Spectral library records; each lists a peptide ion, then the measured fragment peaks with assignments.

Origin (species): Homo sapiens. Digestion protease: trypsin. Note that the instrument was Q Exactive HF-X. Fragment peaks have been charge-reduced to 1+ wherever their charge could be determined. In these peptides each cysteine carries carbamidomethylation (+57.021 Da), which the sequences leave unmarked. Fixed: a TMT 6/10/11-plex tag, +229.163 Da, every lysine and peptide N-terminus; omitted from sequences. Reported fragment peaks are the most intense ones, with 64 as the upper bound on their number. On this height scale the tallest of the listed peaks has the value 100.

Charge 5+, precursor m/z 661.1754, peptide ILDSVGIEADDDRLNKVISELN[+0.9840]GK
[
102.055  10% [Imm-E]
110.072  10%
120.081  15%
136.076  9%
143.118  39% [int(GI-CO)]
171.113  13% [int(GI)]
173.150  6%
175.119  6%
201.124  5% [int(IS)]
215.140  6%
229.119  5% [int(LD)]
230.171  73% [tag ion]
248.182  9%
315.260  13% [a1]
343.255  26% [b1]
376.277  35% [y1]
433.299  81% [y2]
456.339  17% [b2]
475.346  5%
546.383  20%
548.326  49% [y3]
571.367  72% [b3]
630.404  8% [a4]
640.389  35% [b4-H2O]
658.399  100% [b4]
711.462  7%
729.473  10% [a5]
739.459  8% [b5-H2O]
749.909  6%
757.470  20% [b5]
814.490  85% [b6]
877.485  19% [y6]
927.575  5% [b7]
990.572  7% [y7]
1256.682  7%
1268.644  7%
1385.724  9%
1456.767  6%
1555.834  11%
1669.918  6%
1674.016  6% [y11]
1714.888  9%
1789.031  6%
1813.956  7%
1830.127  25% [y12]
1927.154  6% [y13-H2O]
1942.997  11%
1945.155  40% [y13]
2060.182  24% [y14]
2089.118  6%
2113.106  9%
2175.208  17% [y15]
2218.162  16%
2228.234  5% [y16-H2O]
2246.245  61% [y16]
2312.296  6% [b17]
2357.279  30% [y17-H2O]
2375.289  85% [y17]
2389.271  16%
2488.375  10% [y18]
2527.369  7% [y19-H2O]
2545.398  62% [y19]
2613.456  6% [a20]
2641.454  11% [b20]
]
Match probability: 99%